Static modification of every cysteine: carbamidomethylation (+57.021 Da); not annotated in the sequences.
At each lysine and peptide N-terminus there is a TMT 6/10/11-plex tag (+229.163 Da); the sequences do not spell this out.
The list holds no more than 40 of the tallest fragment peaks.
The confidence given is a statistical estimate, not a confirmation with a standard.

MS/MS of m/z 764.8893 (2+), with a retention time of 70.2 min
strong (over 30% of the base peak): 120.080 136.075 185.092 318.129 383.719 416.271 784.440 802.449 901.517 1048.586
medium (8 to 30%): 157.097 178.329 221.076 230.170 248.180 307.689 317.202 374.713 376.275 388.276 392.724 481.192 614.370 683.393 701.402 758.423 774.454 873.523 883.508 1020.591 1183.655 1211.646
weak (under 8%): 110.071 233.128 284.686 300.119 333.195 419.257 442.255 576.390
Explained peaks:
221.076	y2
318.129	y3
481.192	y4
317.202	b1
416.271	b2
614.370	b4
701.402	b5
802.449	b6
901.517	b7
1048.586	b8
1211.646	b9
300.119	y3-H2O
683.393	b5-H2O
784.440	b6-H2O
883.508	b7-H2O
388.276	a2
774.454	a6
873.523	a7
1020.591	a8
1183.655	a9
157.097	internal PS-CO
185.092	internal PS
120.080	imm(F)
136.075	imm(Y)
230.170	intact tag
Peptide call: SVPTSTVFYPSD
Posterior probability: 99%
Modifications: only the fixed ones
Molecular formula: C67[13C]4H106N13[15N]O23
Calculated monoisotopic mass: 1527.7660 Da
Error: -1.3 ppm
Intensity explained: 83%
Cleavages seen: 9 of 11
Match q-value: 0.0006
Source protein: Transketolase (TKT, P29401)
Protein positions: 439-450
Residues whose order the peaks leave open: P3-T4, S11-D12

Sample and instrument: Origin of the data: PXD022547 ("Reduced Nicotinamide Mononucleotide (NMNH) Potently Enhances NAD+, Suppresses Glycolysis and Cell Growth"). The analysed material came from Homo sapiens. Recorded for this sample: material: cultured cells. Digestion protease: trypsin. Spectra from Orbitrap Fusion Lumos, fragmentation method HCD.